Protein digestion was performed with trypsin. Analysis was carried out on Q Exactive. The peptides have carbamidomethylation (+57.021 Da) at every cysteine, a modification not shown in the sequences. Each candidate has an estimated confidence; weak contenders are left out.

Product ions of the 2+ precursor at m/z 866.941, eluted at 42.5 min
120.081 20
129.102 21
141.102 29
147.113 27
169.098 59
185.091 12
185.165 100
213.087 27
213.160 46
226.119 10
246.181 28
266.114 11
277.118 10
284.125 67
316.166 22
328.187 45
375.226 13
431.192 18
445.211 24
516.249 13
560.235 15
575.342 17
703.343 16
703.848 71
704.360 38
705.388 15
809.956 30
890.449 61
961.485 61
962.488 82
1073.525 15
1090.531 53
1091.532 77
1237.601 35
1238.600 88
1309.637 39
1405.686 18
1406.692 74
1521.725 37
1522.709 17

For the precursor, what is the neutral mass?
1731.867 Da, where the mass equals 2 times (m/z − 1.00728).

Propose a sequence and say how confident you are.
#1 LVDPAFEAGEESLEVK [near certain, 99%]

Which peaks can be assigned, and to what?
147.113 (y1), 246.181 (y2), 375.226 (y3), 575.342 (y5), 890.449 (y8), 961.485 (y9), 1090.531 (y10), 1237.601 (y11), 1405.686 (y13), 703.343 (y13^2+), 213.160 (b2), 328.187 (b3), 129.102 (y1-H2O), 185.165 (a2), 284.125 (internal DPA), 316.166 (internal PAF), 431.192 (internal DPAF), 445.211 (internal PAFE), 516.249 (internal PAFEA), 120.081 (Imm-F)